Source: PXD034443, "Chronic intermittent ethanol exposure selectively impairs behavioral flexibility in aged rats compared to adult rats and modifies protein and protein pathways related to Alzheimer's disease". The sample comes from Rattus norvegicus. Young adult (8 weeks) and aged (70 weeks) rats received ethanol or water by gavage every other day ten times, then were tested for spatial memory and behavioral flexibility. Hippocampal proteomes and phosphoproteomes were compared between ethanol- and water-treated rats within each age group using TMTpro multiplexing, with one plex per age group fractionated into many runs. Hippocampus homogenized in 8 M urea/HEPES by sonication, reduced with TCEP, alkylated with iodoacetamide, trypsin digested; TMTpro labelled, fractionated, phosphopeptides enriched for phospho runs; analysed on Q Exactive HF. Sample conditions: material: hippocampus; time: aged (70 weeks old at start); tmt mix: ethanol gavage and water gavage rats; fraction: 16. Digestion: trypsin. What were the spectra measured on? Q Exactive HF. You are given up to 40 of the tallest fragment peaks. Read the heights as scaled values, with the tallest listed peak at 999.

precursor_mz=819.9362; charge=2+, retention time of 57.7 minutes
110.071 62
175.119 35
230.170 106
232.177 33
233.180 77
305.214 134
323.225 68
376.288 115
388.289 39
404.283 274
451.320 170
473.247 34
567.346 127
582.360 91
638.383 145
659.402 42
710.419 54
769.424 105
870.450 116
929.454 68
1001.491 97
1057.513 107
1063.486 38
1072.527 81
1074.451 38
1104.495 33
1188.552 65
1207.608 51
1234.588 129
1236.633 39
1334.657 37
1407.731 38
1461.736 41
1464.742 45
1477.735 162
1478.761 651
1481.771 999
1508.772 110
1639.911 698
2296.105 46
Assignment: [TMTpro]-VYAMC[Carbamidomethyl]QMK[TMTpro] (near certain)
Molecular formula: C59[13C]14H121N13[15N]4O18S3 | Matched intensity: 32% | Backbone bonds with an ion: 7 of 7 | Protein match: SEC24 homolog B, COPII coat complex component (Sec24b, A0ABK0LR69) | Location: 1115-1122 | Observed mass: 1637.858 Da
Peak identities:
305.214  intact tag
376.288  a1
404.283  b1
451.320  y1
567.346  b2
582.360  y2
638.383  b3
710.419  y3
769.424  b4
870.450  y4
929.454  b5
1001.491  y5
1057.513  b6
1072.527  y6
1188.552  b7